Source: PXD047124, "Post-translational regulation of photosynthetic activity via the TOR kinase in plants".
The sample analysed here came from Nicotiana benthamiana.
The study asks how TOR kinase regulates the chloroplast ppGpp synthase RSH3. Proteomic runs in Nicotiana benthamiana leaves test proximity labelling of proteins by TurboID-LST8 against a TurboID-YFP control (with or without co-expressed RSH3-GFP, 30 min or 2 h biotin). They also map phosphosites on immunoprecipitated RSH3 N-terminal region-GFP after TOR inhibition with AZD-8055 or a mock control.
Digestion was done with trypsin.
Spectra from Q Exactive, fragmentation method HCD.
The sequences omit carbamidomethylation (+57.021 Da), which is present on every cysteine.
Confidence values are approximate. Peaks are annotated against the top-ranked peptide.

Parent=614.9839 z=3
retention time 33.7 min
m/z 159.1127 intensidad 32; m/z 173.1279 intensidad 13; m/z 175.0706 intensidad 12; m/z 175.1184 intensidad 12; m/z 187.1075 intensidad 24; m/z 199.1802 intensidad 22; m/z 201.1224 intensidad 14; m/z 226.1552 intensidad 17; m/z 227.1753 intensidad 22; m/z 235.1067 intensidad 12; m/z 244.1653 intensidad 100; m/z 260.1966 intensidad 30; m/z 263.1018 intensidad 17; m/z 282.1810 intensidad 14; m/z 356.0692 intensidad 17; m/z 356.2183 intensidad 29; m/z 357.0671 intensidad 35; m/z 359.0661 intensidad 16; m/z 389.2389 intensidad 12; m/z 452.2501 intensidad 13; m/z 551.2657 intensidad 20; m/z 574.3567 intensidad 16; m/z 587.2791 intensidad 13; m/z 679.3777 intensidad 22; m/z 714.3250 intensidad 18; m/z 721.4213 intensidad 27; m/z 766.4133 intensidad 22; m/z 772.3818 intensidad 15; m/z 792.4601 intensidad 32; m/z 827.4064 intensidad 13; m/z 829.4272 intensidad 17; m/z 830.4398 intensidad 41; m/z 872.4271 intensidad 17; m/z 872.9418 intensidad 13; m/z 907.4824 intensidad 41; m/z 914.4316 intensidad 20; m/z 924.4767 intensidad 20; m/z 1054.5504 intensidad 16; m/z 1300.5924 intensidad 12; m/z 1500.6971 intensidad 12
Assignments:
244.1653 y2
830.4398 y7
772.3818 y13 2+
187.1075 b2
914.4316 b8
226.1552 y2-H2O
282.1810 b3-H2O
159.1127 a2
587.2791 internal-PDNFI
Likeliest peptide: VSLYQDAHVPDNFIPK
Confidence: 90%
Lower-ranked matches: none close
Explained intensity: 32% | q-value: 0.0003 | Precursor neutral mass: 1841.930 Da